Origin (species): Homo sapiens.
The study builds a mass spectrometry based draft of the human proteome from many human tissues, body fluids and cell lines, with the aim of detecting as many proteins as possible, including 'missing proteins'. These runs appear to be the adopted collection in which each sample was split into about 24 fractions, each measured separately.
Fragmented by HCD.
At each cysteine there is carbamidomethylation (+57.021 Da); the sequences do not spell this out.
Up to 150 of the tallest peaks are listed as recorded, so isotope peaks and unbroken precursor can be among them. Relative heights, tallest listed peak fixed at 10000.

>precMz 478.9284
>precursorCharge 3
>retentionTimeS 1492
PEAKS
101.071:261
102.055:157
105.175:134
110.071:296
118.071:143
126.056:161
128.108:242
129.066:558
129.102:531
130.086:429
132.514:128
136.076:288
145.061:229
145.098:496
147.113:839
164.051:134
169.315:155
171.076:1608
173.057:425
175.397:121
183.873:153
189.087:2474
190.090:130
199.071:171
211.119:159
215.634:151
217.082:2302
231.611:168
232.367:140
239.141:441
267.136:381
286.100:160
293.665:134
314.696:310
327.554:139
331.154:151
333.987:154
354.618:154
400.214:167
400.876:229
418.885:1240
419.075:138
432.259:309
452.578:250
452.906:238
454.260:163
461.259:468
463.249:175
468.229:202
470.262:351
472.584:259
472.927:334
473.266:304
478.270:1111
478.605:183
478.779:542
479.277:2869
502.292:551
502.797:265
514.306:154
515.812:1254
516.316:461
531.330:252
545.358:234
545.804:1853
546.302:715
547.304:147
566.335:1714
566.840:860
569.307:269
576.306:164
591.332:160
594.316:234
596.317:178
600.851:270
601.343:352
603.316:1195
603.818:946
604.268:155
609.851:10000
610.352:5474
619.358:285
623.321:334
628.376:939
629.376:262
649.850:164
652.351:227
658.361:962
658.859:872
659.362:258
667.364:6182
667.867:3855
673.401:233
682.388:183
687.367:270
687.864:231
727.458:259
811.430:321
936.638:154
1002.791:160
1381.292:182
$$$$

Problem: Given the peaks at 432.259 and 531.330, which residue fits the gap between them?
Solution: Peak-to-peak difference 99.071; matches valine (V), residue mass 99.068.

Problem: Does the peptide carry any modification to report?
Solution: No reportable modification.

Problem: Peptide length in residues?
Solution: The peptide has 12 residues.

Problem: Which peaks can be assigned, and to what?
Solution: E immonium at 102.055, y1-H2O+ at 129.102, y1-NH3+ at 130.086, y1+ at 147.113, a2+ at 189.087, a2+ iso1 at 190.090, b2-H2O+ at 199.071, b2+ at 217.082, b3-H2O+ at 286.100, y5++ at 314.696, y3+ at 432.259, parent-H2O+++ at 472.927, y8++ at 515.812, y8++ iso1 at 516.316, y4+ at 531.330, y9++ at 566.335, y9++ iso1 at 566.840, y10-H2O++ at 600.851, y10-NH3++ at 601.343, y10++ at 609.851, y10++ iso1 at 610.352, y5+ at 628.376, y5+ iso1 at 629.376, y11-H2O++ at 658.361, y11-H2O++ iso1 at 658.859, y11-H2O++ iso2 at 659.362, y11++ at 667.364, y11++ iso1 at 667.867

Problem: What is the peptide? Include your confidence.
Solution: TDSTFRVPVERK (confidence 99%)

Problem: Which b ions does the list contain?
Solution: b2.

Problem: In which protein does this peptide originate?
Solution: Ceruloplasmin (CP, P00450), residues 788 to 799.

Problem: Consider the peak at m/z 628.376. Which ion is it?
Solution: The ion observed at m/z 628.376 is y5+. It represents the last 5 residues (PVERK), charge 1+.

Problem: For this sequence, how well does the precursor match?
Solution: Referenced to the computed m/z of 478.9282, the error is +0.5 ppm.